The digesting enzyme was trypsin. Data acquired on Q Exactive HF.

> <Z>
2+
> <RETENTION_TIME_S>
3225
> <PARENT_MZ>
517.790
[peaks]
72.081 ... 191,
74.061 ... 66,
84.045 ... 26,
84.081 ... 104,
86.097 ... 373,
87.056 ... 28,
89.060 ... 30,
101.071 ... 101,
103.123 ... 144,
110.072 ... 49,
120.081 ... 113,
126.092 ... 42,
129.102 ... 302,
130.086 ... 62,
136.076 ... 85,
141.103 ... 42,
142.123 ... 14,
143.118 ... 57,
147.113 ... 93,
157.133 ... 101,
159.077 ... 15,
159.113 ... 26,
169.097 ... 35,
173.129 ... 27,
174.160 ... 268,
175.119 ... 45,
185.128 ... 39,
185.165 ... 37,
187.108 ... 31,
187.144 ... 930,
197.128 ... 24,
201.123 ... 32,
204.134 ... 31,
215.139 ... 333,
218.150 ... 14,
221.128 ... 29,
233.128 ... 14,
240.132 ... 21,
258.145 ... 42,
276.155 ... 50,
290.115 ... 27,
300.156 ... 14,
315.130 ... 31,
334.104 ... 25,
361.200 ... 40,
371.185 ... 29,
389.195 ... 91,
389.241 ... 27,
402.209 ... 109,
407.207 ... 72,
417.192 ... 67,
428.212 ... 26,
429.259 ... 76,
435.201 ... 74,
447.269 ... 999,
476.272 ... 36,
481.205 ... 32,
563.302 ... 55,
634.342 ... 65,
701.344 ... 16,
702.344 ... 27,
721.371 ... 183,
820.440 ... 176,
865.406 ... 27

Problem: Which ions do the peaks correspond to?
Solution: y1 +K at 147.113, y2 +E at 276.155, y3 +L at 389.241, y4 +S at 476.272, y5 +S at 563.302, y6 +A at 634.342, y7 +S at 721.371, y8 +V at 820.440, b2 +TL at 215.139, y1-H2O at 129.102, y1-NH3 at 130.086, y2-H2O at 258.145, y8-NH3++ at 402.209, b2-H2O at 197.128, a1 at 74.061, a2 at 187.144, internal SA at 159.077, internal VS-CO at 159.113, internal VS-H2O at 169.097, internal SL-CO at 173.129, internal VS at 187.108, internal SL at 201.123, imm V at 72.081, imm E-H2O at 84.045, imm K-NH3 at 84.081, imm L/I at 86.097

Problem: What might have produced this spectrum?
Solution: {"TLVSASSLEK": 0.99}

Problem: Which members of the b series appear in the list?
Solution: b2.